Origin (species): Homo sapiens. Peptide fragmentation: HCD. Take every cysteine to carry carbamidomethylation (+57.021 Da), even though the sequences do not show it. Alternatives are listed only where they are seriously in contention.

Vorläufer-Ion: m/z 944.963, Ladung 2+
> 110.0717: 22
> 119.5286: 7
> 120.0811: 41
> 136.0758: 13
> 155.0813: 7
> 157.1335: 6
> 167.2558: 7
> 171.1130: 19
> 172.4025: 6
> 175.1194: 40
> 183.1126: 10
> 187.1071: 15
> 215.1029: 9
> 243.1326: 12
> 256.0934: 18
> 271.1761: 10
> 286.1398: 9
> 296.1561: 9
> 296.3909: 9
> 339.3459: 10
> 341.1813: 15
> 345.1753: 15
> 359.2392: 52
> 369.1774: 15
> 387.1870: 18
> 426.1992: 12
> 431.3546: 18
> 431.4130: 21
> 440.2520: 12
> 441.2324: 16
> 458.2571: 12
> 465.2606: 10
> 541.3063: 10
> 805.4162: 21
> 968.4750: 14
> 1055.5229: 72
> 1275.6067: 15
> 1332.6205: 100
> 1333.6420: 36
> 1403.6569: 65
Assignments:
| m/z | ion |
|---|---|
| 175.1194 | y1 |
| 359.2392 | y3 |
| 805.4162 | y7 |
| 968.4750 | y8 |
| 1055.5229 | y9 |
| 1275.6067 | y11 |
| 1332.6205 | y12 |
| 1403.6569 | y13 |
| 171.1130 | b2 |
| 387.1870 | b4 |
| 271.1761 | y2-NH3 |
| 369.1774 | b4-H2O |
| 187.1071 | internal DV-CO |
| 215.1029 | internal DV |
| 286.1398 | internal DVA |
| 136.0758 | Y immonium |
Proposed peptide: LGTDVAGGYSYSMLDAIR
Posterior probability: 99%
Close rivals: none
Molecular formula: C82H129N21O28S
Calculated monoisotopic mass: 1887.9037 Da
Bond coverage: 10 of 17
Protein's organism: Homo sapiens